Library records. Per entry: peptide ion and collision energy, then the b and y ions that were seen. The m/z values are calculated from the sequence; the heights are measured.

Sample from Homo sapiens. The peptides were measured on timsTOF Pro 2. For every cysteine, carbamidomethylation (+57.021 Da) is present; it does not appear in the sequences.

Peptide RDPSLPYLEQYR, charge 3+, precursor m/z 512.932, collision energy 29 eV
968.484/278 "y7",
871.431/68 "y6",
829.420/255 "b7",
708.367/670 "y5",
595.283/664 "y4",
569.304/999 "b5",
536.277/221 "b9++",
484.745/352 "y7++",
466.241/295 "y3",
456.220/505 "b4",
436.219/216 "y6++",
369.188/57 "b3",
338.182/148 "y2",
272.135/62 "b2"

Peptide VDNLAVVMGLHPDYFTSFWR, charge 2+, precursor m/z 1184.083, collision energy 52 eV
1355.617/375 "y10",
1218.558/437 "y9",
1149.609/172 "b11",
1012.550/468 "b10",
1006.478/546 "y7",
899.466/219 "b9",
843.415/172 "y6",
842.444/578 "b8",
711.404/765 "b7",
696.346/406 "y5",
612.335/968 "b6",
595.299/406 "y4",
513.267/999 "b5",
508.267/156 "y3",
442.230/624 "b4",
361.198/468 "y2",
329.146/406 "b3"

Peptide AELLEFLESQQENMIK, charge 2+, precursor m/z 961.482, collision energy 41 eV
1106.515/759 "y9",
1032.525/204 "b9",
977.472/906 "y8",
945.493/574 "b8",
890.440/592 "y7",
816.450/481 "b7",
703.366/703 "b6",
634.323/999 "y5",
556.298/962 "b5",
427.255/870 "b4",
314.171/833 "b3"

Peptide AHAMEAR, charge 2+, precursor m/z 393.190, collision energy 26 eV
714.335/209 "y6",
577.276/999 "y5",
540.224/199 "b5",
506.239/303 "y4",
375.199/158 "y3",
280.140/155 "b3",
246.156/123 "y2",
209.103/73 "b2"

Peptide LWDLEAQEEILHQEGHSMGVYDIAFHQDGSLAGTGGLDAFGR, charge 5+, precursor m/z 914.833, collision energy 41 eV
1278.103/382 "y25++",
1021.506/104 "y11",
995.492/104 "y20++",
950.469/87 "y10",
893.448/374 "y9",
792.400/487 "y8",
735.378/487 "y7",
728.361/209 "b6",
678.357/356 "y6",
657.324/348 "b5",
565.273/999 "y5",
528.282/287 "b4",
511.257/261 "y11++",
450.246/634 "y4",
447.227/686 "y9++",
415.198/469 "b3",
379.209/217 "y3",
368.193/539 "y7++",
232.140/434 "y2"

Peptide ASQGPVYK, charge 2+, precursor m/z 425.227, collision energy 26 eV
778.409/180 "y7",
703.341/34 "b7",
691.377/287 "y6",
563.319/999 "y5",
540.278/48 "b6",
506.297/289 "y4",
409.245/34 "y3",
344.156/34 "b4",
310.176/415 "y2"

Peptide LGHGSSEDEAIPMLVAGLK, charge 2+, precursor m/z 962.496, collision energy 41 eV
828.501/779 "y8",
783.327/639 "b8",
731.448/619 "y7",
668.300/500 "b7",
539.257/999 "b6",
487.324/879 "y5",
388.255/579 "y4"

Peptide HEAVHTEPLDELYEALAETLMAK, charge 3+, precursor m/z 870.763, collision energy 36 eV
1076.566/149 "y10",
1014.500/462 "b9",
959.963/910 "b17++",
947.523/611 "y9",
903.963/552 "y16++",
867.902/999 "b15++",
767.862/492 "b13++",
763.402/358 "y7",
686.331/492 "b12++",
629.789/611 "b11++",
620.318/686 "y11++",
574.273/313 "b5",
451.212/716 "b8++",
437.214/552 "b4",
349.190/492 "y3",
338.146/924 "b3",
267.109/775 "b2"

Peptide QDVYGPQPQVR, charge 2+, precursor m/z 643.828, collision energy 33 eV
944.495/733 "y8",
781.432/843 "y7",
724.410/599 "y6",
627.357/122 "y5",
563.246/266 "b5",
506.225/111 "b4",
499.299/999 "y4",
343.161/843 "b3",
244.093/566 "b2"

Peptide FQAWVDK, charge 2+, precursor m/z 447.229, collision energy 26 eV
746.383/410 "y6",
618.325/999 "y5",
547.287/380 "y4",
533.251/161 "b4",
361.208/606 "y3",
347.171/351 "b3",
276.134/244 "b2",
262.140/434 "y2"

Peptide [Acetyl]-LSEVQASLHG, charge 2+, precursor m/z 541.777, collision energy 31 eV
870.457/217 "b8",
840.421/490 "y8",
757.373/368 "b7",
711.378/311 "y7",
670.341/820 "b6",
599.304/999 "b5",
484.251/320 "y5",
413.214/113 "y4",
243.134/292 "b2"

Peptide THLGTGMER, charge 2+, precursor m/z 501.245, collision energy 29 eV
763.377/999 "y7",
698.329/258 "b7",
650.293/992 "y6",
593.271/265 "y5",
567.289/163 "b6",
492.223/197 "y4",
352.198/931 "b3",
239.114/781 "b2"

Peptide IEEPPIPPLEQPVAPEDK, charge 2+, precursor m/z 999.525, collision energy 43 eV
1319.684/161 "y12",
1222.631/33 "y11",
1012.495/30 "y9",
883.452/33 "y8",
776.419/66 "b7",
755.393/180 "y7",
679.366/999 "b6",
658.341/69 "y6",
566.282/257 "b5",
559.272/200 "y5",
488.235/287 "y4",
469.229/135 "b4",
391.182/129 "y3",
372.177/212 "b3",
243.134/126 "b2"